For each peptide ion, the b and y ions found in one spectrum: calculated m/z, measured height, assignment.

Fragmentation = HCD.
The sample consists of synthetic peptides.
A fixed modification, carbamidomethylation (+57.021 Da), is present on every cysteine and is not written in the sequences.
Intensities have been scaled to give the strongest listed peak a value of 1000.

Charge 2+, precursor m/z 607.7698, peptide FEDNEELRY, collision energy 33
```
182.081	130 <y1>
277.118	230 <b2>
338.182	130 <y2>
392.145	60 <b3>
451.266	250 <y3>
580.309	260 <y4>
709.352	170 <y5>
823.394	360 <y6>
938.421	1000 <y7>
1033.458	10 <b8>
1067.464	280 <y8>
```

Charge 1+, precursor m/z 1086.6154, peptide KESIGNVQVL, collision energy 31
```
258.145	180 <b2>
359.229	150 <y3>
458.261	210 <b4>
515.282	190 <b5>
629.325	420 <b6>
728.394	1000 <b7>
856.452	890 <b8>
955.521	900 <b9>
```

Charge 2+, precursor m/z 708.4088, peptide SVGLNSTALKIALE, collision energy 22
```
148.060	330 <y1>
187.108	260 <b2>
244.129	300 <b3>
261.145	1000 <y2>
332.182	250 <y3>
357.213	330 <b4>
445.266	160 <y4>
471.256	190 <b5>
486.280	40 <b10^2>
530.306	40 <y10^2>
542.822	130 <b11^2>
558.288	80 <b6>
573.361	410 <y5>
578.340	520 <b12^2>
586.848	70 <y11^2>
615.359	330 <y12^2>
634.882	610 <b13^2>
659.336	60 <b7>
664.893	30 <y13^2>
686.445	270 <y6>
730.373	80 <b8>
757.482	280 <y7>
843.457	140 <b9>
858.529	230 <y8>
945.562	290 <y9>
971.552	100 <b10>
1059.604	450 <y10>
1084.636	230 <b11>
1155.673	520 <b12>
1172.688	30 <y11>
1229.710	200 <y12>
1268.757	100 <b13>
```

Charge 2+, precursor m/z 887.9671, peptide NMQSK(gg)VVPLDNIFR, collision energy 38
```
175.119	100 <y1>
246.091	90 <b2>
322.187	50 <y2>
374.149	120 <b3>
435.271	20 <y3>
461.181	30 <b4>
549.314	390 <y4>
664.341	50 <y5>
777.425	30 <y6>
802.388	10 <b6>
874.478	1000 <y7>
973.547	460 <y8>
1072.615	370 <y9>
1314.753	100 <y10>
1401.785	170 <y11>
1529.844	20 <y12>
```

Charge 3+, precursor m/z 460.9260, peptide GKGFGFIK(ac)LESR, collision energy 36
```
175.119	180 <y1>
186.124	110 <b2>
252.642	20 <y4^2>
262.151	640 <y2>
337.695	40 <y5^2>
390.214	70 <b4>
391.194	500 <y3>
394.237	10 <y6^2>
447.235	70 <b5>
504.278	1000 <y4>
560.313	20 <b10^2>
594.303	230 <b6>
662.375	30 <y11^2>
674.383	730 <y5>
707.388	130 <b7>
787.467	90 <y6>
877.493	20 <b8>
991.557	20 <y8>
```

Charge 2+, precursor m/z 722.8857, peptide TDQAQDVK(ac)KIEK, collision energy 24
```
147.113	210 <y1>
217.082	60 <b2>
276.155	260 <y2>
345.140	210 <b3>
389.239	150 <y3>
416.178	240 <b4>
517.334	150 <y4>
544.236	50 <b5>
550.819	60 <y9^2>
614.848	1000 <y10^2>
649.833	60 <b11^2>
659.263	130 <b6>
672.362	170 <y11^2>
687.440	150 <y5>
758.332	40 <b7>
786.508	210 <y6>
901.535	320 <y7>
1029.594	300 <y8>
1056.532	50 <b9>
1100.631	350 <y9>
1169.616	290 <b10>
1298.659	280 <b11>
```

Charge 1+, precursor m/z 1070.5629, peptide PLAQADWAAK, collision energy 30
```
211.144	140 <b2>
218.150	90 <y2>
282.181	210 <b3>
289.187	80 <y3>
410.240	460 <b4>
475.266	600 <y4>
481.277	240 <b5>
590.293	250 <y5>
596.304	1000 <b6>
661.330	310 <y6>
782.383	300 <b7>
789.389	130 <y7>
853.420	370 <b8>
860.426	260 <y8>
924.457	220 <b9>
973.510	60 <y9>
```